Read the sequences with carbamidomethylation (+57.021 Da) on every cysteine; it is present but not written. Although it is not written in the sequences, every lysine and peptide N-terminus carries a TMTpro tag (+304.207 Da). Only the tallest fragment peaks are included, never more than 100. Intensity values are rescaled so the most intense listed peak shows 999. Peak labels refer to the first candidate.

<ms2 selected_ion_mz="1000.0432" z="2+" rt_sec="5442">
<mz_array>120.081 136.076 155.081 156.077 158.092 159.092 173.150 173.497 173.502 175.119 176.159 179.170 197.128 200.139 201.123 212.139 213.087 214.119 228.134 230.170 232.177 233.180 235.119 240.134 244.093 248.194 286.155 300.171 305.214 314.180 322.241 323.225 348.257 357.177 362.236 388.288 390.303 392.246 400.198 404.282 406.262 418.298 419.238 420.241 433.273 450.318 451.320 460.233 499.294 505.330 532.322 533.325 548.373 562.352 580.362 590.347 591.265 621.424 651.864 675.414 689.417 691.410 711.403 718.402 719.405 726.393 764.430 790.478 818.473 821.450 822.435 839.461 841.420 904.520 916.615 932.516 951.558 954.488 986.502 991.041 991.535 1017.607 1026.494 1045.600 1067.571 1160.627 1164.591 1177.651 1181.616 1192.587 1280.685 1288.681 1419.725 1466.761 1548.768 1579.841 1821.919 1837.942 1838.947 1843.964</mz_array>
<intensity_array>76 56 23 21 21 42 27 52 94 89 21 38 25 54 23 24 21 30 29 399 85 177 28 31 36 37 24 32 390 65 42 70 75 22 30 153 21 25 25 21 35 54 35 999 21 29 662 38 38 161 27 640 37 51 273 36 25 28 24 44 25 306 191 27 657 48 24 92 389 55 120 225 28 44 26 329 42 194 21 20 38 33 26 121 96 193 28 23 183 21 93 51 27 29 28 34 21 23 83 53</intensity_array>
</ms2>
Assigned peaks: 451.320 [y1]; 580.362 [y2]; 711.403 [y3]; 839.461 [y4]; 954.488 [y5]; 1067.571 [y6]; 1181.616 [y7]; 1280.685 [y8]; 1466.761 [y9]; 1579.841 [y10]; 420.241 [b1]; 533.325 [b2]; 719.405 [b3]; 818.473 [b4]; 932.516 [b5]; 1045.600 [b6]; 1160.627 [b7]; 1288.681 [b8]; 1419.725 [b9]; 1548.768 [b10]; 562.352 [y2-H2O]; 821.450 [y4-H2O]; 822.435 [y4-NH3]; 1164.591 [y7-NH3]; 392.246 [a1]; 505.330 [a2]; 691.410 [a3]; 790.478 [a4]; 904.520 [a5]; 1017.607 [a6]; 991.041 [prec-H2O(2+)]; 991.535 [prec-NH3(2+)]; 200.139 [NI-CO internal]; 214.119 [VN internal]; 228.134 [NI internal]; 244.093 [DQ internal]; 286.155 [WV internal]; 300.171 [LW internal]; 357.177 [IDQ internal]; 400.198 [WVN internal]; 159.092 [imm W]; 305.214 [tag ion]
Best hit: DLWVNIDQMEK (99%)
Elemental formula: C77[13C]14H145N17[15N]4O26S; Theoretical neutral mass: 1998.0741 Da; Mass error: -1.1 ppm; Intensity explained: 72%; Backbone bonds with an ion: 10 of 10; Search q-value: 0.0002; Order not fixed by the main ion series: none

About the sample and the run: Organism(s): Rattus norvegicus. Conditions of this sample: material: whole brain. The protease used was trypsin. Instrument used: Orbitrap Fusion. Fragmentation used: HCD.